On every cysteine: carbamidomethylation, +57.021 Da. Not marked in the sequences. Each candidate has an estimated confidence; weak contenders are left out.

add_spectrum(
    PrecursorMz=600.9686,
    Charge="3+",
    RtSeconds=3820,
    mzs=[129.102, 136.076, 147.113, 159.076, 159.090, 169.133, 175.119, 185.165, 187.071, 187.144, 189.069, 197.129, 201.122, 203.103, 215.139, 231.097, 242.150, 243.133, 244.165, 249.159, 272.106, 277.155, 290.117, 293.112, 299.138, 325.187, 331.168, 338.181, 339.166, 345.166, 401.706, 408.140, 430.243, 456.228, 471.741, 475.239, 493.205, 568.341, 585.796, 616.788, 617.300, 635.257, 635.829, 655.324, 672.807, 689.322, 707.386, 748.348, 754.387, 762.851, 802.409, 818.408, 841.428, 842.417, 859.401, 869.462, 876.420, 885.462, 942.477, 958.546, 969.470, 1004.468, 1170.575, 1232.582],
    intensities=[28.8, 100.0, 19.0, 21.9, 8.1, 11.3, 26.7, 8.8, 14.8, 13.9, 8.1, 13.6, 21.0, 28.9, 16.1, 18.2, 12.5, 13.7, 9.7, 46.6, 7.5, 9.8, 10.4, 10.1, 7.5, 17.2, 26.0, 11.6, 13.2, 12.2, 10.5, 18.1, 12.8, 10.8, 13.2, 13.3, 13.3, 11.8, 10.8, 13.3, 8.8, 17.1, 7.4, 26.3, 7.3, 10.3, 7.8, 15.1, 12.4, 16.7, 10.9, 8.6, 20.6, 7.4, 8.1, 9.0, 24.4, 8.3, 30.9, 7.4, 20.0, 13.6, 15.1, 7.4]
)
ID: MGTLEVDITSVAQHGSR
Certainty: 99%
Alternative assignments: none in contention
Modified residues: none; Elemental formula: C74H125N23O27S; Theoretical neutral mass: 1799.8836 Da; Error: +0.2 ppm; Intensity explained: 19%; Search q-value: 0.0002; Order not fixed by the main ion series: M1-G2, L4-V6, D7-I8, A12-Q13, H14-S16
What each peak is:
942.477 → y9
175.119 → y1
655.324 → y6
841.428 → y8
1170.575 → y11
471.741 → y9++
754.387 → y7
456.228 → y4
585.796 → y11++
290.117 → b3
189.069 → b2
272.106 → b3-H2O

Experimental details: Cleavage enzyme: trypsin. These are HCD spectra acquired on Q Exactive HF-X.